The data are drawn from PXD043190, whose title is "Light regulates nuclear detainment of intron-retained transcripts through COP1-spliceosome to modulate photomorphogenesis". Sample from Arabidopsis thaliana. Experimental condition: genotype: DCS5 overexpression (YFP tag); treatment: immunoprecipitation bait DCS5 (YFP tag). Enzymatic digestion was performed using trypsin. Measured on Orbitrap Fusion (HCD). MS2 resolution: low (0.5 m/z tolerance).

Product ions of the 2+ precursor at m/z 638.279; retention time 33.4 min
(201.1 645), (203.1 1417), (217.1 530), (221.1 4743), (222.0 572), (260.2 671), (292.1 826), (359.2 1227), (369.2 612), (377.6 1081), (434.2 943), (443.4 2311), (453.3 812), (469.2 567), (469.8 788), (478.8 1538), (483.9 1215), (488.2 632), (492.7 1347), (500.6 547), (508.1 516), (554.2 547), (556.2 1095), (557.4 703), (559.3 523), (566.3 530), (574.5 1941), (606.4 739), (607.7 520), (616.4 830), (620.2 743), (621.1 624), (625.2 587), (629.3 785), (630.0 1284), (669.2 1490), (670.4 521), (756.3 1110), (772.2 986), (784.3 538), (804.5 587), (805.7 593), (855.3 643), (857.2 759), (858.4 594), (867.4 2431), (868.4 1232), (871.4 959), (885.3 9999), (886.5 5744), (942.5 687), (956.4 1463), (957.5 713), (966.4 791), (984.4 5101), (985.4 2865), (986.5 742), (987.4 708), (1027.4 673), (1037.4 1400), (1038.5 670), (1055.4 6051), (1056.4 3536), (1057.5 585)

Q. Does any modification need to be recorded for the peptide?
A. No, none to report.

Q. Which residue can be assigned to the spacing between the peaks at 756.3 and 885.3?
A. Difference 129.0, in line with glutamate (E) (residue mass 129.0).

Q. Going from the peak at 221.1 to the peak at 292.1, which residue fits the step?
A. Subtraction gives 71.0, which matches the residue mass of alanine (A) (71.0).

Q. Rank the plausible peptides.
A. LSHDTDSEVAMA
Conf.: confident, 99%

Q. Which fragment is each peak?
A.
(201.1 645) b(2), (203.1 1417) y(2)-H2O, (217.1 530) n/a, (221.1 4743) y(2), (222.0 572) n/a, (260.2 671) n/a, (292.1 826) y(3), (359.2 1227) n/a, (369.2 612) n/a, (377.6 1081) n/a, (434.2 943) n/a, (443.4 2311) b(8) 2+, (453.3 812) b(4), (469.2 567) n/a, (469.8 788) n/a, (478.8 1538) n/a, (483.9 1215) n/a, (488.2 632) n/a, (492.7 1347) b(9) 2+, (500.6 547) n/a, (508.1 516) n/a, (554.2 547) b(5), (556.2 1095) n/a, (557.4 703) n/a, (559.3 523) n/a, (566.3 530) n/a, (574.5 1941) n/a, (606.4 739) n/a, (607.7 520) n/a, (616.4 830) n/a, (620.2 743) n/a, (621.1 624) n/a, (625.2 587) n/a, (629.3 785) p-H2O 2+, (630.0 1284) n/a, (669.2 1490) b(6), (670.4 521) b(6) M+1, (756.3 1110) b(7), (772.2 986) n/a, (784.3 538) n/a, (804.5 587) n/a, (805.7 593) n/a, (855.3 643) n/a, (857.2 759) n/a, (858.4 594) n/a, (867.4 2431) b(8)-H2O, (868.4 1232) b(8)-H2O M+1, (871.4 959) n/a, (885.3 9999) b(8), (886.5 5744) b(8) M+1, (942.5 687) n/a, (956.4 1463) a(9), (957.5 713) n/a, (966.4 791) b(9)-H2O, (984.4 5101) b(9), (985.4 2865) b(9) M+1, (986.5 742) n/a, (987.4 708) n/a, (1027.4 673) n/a, (1037.4 1400) b(10)-H2O, (1038.5 670) b(10)-H2O M+1, (1055.4 6051) b(10), (1056.4 3536) b(10) M+1, (1057.5 585) n/a

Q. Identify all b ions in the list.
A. b2, b4, b5, b6, b7, b8, b9 and b10.

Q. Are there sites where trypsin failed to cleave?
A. Zero missed sites.